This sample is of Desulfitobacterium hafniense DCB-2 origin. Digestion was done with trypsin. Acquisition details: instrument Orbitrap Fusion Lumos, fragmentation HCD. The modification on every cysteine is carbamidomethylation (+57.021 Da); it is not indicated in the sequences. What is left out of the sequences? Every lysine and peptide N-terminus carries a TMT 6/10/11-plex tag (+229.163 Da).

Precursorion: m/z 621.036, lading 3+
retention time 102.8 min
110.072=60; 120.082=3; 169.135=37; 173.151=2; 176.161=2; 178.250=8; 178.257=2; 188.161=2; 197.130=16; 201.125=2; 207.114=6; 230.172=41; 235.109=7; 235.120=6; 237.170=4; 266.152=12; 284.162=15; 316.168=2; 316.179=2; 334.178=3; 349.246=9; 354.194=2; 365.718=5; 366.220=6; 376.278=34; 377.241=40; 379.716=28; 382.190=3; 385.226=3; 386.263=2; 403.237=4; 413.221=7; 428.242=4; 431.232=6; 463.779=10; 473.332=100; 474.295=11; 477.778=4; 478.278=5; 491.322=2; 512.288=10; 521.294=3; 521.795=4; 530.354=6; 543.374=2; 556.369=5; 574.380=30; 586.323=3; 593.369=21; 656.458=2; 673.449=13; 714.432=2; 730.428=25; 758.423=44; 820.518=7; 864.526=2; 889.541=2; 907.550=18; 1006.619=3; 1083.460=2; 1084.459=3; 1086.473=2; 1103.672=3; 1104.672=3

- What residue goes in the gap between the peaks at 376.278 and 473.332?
  The residue matching the gap of 97.054 is proline (P), residue mass 97.053.

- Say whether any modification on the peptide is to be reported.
  None to report.

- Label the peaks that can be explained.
  110.07 = imm. H; 120.08 = imm. F; 169.14 = int. PV-CO; 197.13 = int. PV; 201.13 = int. VT; 207.11 = int. SF-CO; 230.17 = intact tag; 235.11 = int. SF; 235.12 = int. HP; 237.17 = y2++; 266.15 = int. PVS-H2O; 284.16 = int. PVS; 316.17 = int. VSF-H2O; 334.18 = int. VSF; 349.25 = a1; 376.28 = y1; 377.24 = b1; 379.72 = b4++; 382.19 = int. PFH; 428.24 = b5++; 431.23 = int. PVSF; 473.33 = y2; 474.30 = b2; 477.78 = b6++; 478.28 = b6++ iso1; 512.29 = b7-H2O++; 521.29 = b7++; 521.80 = b7++ iso1; 556.37 = y3-H2O; 574.38 = y3; 593.37 = a3; 673.45 = y4; 730.43 = a4; 758.42 = b4; 820.52 = y5; 889.54 = y6-H2O; 907.55 = y6; 1006.62 = y7; 1103.67 = y8; 1104.67 = y8 iso1

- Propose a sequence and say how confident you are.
  FPFHPVSFVTPK
Probability correct: 99%
Next best: n/a

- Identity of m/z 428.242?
  You are looking at b5++ at m/z 428.242, which corresponds to the first 5 residues (FPFHP), charge 2+.